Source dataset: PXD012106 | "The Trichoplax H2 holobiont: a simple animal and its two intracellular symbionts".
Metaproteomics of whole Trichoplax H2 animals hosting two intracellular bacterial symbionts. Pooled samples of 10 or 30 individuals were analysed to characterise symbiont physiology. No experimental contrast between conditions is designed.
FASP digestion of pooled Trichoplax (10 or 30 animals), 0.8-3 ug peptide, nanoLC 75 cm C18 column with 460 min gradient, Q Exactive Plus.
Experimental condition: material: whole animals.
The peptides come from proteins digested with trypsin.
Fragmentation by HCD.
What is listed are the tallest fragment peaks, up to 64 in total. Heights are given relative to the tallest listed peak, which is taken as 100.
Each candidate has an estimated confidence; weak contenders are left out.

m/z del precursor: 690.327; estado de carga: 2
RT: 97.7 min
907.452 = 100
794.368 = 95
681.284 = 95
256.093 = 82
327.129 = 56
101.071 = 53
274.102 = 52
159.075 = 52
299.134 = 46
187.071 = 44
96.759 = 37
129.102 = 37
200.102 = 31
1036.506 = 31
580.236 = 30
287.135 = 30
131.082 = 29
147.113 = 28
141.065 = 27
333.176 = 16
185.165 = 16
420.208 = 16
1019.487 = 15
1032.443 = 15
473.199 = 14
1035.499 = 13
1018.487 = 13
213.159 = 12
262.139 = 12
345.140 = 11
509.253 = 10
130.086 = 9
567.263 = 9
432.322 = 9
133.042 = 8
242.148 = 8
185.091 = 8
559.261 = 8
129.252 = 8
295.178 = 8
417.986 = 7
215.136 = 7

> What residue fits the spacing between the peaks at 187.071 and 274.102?
The interval measures 87.031 and matches serine (S), residue mass 87.032.

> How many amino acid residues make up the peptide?
Peptide length = 13 residues.

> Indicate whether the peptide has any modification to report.
Yes - carbamidomethylation on C9.

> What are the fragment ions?
147.113 y1, 262.139 y2, 333.176 y3, 420.208 y4, 580.236 y5, 681.284 y6, 794.368 y7, 907.452 y8, 187.071 b2, 274.102 b3, 345.140 b4, 473.199 b5, 129.102 y1-H2O, 130.086 y1-NH3, 1018.487 y9-NH3, 509.253 y9-H2O²⁺, 256.093 b3-H2O, 327.129 b4-H2O, 159.075 a2, 200.102 internal AQ, 215.136 internal IT, 242.148 internal QL, 287.135 internal SAQ, 101.071 Imm-Q, 133.042 Imm-C(cam), 1019.487 y9-NH3 M+1

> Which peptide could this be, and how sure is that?
ADSAQLITC[+57.0215]SADK
Confidence in the match: 0.99
Also possible: none in contention

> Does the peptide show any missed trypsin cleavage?
The peptide contains none.

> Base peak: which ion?
The signal at m/z 907.452 is annotated y8: the last 8 residues (LITCSADK), charge 1+.

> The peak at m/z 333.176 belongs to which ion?
m/z 333.176 is due to y3, that is, the last 3 residues (ADK), charge 1+.